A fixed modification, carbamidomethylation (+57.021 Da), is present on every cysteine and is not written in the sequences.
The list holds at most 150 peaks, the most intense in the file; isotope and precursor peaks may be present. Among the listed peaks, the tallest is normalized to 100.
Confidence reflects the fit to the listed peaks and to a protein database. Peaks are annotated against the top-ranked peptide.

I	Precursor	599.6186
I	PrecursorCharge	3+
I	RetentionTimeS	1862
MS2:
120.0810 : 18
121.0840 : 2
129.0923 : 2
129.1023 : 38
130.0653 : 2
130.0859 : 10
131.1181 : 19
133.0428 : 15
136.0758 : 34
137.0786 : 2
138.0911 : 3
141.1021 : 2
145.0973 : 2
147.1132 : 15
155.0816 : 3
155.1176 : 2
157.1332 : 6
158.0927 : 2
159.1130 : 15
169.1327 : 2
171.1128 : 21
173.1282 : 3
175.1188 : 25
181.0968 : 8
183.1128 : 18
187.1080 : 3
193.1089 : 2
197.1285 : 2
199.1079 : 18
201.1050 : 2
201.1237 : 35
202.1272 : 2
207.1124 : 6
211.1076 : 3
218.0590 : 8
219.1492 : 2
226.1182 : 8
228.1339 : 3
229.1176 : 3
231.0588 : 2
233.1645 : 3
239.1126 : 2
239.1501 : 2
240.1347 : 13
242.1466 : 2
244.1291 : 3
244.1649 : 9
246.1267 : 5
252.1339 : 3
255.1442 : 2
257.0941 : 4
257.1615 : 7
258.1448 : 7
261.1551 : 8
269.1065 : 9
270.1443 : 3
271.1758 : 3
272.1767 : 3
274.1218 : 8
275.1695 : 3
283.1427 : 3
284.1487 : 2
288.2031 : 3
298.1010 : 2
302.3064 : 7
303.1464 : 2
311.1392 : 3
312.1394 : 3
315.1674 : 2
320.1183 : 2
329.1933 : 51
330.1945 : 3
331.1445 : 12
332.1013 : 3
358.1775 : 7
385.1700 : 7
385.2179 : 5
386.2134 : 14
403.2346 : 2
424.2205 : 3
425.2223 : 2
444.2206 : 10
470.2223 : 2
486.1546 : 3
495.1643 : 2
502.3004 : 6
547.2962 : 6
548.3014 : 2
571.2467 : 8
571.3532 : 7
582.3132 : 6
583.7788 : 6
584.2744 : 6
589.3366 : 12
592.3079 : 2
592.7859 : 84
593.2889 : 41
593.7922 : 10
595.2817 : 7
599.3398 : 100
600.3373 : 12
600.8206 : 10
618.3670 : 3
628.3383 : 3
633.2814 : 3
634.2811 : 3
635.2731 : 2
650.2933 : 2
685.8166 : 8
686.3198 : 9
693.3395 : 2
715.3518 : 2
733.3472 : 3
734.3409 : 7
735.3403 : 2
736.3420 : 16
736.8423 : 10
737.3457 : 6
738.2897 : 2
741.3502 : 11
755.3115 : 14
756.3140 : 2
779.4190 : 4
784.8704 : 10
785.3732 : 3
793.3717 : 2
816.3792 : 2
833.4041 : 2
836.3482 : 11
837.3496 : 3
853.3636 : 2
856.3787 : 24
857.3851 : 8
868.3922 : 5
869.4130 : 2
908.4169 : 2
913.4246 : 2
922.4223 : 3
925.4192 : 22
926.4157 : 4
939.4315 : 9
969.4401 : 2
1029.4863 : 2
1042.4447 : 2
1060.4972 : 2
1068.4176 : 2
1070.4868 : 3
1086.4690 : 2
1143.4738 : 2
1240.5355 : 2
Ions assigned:
  175.1188 y1 +R
  329.1933 y3 +GP
  444.2206 y4 +D
  715.3518 y6 +RD
  358.1775 y6^2+
  592.7859 y11^2+
  650.2933 y12^2+ +D
  685.8166 y13^2+ +A
  736.3420 y14^2+ +T
  784.8704 y15^2+ +P
  229.1176 b2 +EV
  158.0927 y1-17
  255.1442 y2-17
  969.4401 y9-17
  1070.4868 y10-17
  583.7788 y11-18^2+
  211.1076 b2-18
  793.3717 b8-18
  201.1237 a2
  240.1347 int(TGV-18)
  252.1339 int(PTA-18)
  258.1448 int(TGV)
  270.1443 int(PTA)
  385.1700 int(PTAD)
  470.2223 int(PTGVD)
  202.1272 a2 iso1
  330.1945 y3 iso1
  593.2889 y11^2+ iso1
  593.7922 y11^2+ iso2
  686.3198 y13^2+ iso1
  736.8423 y14^2+ iso1
  737.3457 y14^2+ iso2
  785.3732 y15^2+ iso1
Suggested sequence: EVPTADPTGVDRDDGPR
Estimated confidence: confident
Elemental formula: C73H117N23O30
Theoretical neutral mass: 1795.8337 Da
Precursor error: +0.2 ppm
Intensity explained: 33%
Precursor neutral mass: 1795.834 Da
Order not shown by the fragments: E1-V2, P7-D11, R12-D13, G15-P16

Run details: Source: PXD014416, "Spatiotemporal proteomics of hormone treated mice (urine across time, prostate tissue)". The sample was sourced from Mus musculus. The digesting enzyme was trypsin. Tandem mass spectra were obtained on Q Exactive by means of HCD fragmentation.